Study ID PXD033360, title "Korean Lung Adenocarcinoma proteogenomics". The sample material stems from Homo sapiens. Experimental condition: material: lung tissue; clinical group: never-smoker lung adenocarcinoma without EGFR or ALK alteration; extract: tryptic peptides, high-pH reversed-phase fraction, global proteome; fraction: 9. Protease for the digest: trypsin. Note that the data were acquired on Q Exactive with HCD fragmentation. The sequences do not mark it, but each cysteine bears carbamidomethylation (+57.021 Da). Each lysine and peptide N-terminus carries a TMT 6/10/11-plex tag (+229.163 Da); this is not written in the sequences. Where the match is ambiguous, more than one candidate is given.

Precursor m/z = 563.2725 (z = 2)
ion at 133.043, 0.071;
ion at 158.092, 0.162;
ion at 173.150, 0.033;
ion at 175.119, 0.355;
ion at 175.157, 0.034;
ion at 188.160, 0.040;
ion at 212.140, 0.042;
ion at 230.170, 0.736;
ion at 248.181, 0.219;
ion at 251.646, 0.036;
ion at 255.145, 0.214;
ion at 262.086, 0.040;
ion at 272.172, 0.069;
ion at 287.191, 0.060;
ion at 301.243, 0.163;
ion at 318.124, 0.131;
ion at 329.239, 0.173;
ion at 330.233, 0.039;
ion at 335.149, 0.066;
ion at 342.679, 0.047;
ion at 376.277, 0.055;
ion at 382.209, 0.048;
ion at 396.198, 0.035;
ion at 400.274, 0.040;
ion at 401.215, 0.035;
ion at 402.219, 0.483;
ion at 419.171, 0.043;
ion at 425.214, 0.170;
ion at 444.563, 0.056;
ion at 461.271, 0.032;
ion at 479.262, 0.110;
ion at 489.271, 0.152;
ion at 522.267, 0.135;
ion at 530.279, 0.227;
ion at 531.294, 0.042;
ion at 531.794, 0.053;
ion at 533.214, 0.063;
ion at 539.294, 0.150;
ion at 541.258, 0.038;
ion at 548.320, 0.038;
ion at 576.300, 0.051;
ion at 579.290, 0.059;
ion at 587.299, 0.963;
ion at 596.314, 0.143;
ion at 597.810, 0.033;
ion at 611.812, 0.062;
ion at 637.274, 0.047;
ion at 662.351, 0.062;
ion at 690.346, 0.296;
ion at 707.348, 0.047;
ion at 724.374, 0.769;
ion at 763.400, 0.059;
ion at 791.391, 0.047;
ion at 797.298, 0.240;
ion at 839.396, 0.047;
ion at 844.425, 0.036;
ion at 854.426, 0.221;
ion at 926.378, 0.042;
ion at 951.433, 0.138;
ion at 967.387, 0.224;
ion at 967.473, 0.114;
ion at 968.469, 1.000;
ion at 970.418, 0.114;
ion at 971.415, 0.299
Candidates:
1. VCSNTCR	confident
Molecular formula: C40[13C]4H77N14[15N]O15S2
Precursor error: +3.1 ppm
Explained intensity: 31%
What each peak is: 133.043 [imm. C(cam)], 158.092 [y1-NH3], 175.119 [y1], 230.170 [intact tag], 301.243 [a1], 318.124 [y2-NH3], 329.239 [b1], 335.149 [y2], 419.171 [y3-NH3], 461.271 [a2], 489.271 [b2], 533.214 [y4-NH3], 576.300 [b3], 637.274 [y5], 662.351 [a4], 690.346 [b4], 763.400 [a5], 791.391 [b5], 797.298 [y6], 951.433 [b6]